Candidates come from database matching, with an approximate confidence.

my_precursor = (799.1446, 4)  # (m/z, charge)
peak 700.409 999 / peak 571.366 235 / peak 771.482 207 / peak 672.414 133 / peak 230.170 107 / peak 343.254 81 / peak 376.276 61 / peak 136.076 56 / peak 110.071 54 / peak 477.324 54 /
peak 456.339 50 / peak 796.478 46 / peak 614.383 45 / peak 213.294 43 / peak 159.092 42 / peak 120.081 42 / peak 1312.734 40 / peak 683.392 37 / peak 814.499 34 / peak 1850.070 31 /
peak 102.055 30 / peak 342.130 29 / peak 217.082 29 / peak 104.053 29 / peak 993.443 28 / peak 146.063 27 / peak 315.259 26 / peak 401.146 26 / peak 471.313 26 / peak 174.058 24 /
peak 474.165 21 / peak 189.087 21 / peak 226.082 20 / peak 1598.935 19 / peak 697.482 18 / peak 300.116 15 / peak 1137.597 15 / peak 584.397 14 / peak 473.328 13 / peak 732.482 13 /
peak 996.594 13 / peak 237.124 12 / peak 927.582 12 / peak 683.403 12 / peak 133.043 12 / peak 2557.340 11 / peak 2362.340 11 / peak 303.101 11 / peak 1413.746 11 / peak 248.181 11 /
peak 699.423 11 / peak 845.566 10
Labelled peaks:
- y1, 376.276
- y2, 477.324
- y3, 614.383
- y5, 814.499
- y6, 927.582
- y17, 2557.340
- b1, 174.058
- b2, 303.101
- b4, 474.165
- y4-H2O, 683.403
- a1, 146.063
- imm E, 102.055
- imm M, 104.053
- imm H, 110.071
- imm Y, 136.076
- imm W, 159.092
- intact tag, 230.170
Likeliest peptide: (ac)-MENGYTYEDYK(tmt)NTAEWLLSHTK(tmt) 90%
Mods: acetylation on the N-terminus, a TMT 6/10/11-plex tag on K11 and a TMT 6/10/11-plex tag on K22 | Formula: C138[13C]8H215N31[15N]2O45S | Calculated monoisotopic mass: 3192.5480 Da | Precursor error: +0.4 ppm | Cleavages seen: 9 of 21 | Protein's organism: Homo sapiens | Observed mass: 3192.549 Da

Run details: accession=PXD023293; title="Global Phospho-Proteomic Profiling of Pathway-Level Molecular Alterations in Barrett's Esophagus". Species: Homo sapiens. Sample details: material: esophageal biopsy; multiplexed: Barrett's esophagus, paired adjacent normal and non-Barrett's control biopsies. The protease here was trypsin. Spectra were acquired on Q Exactive HF-X. The software merged each recognised isotope cluster into one peak at charge 1.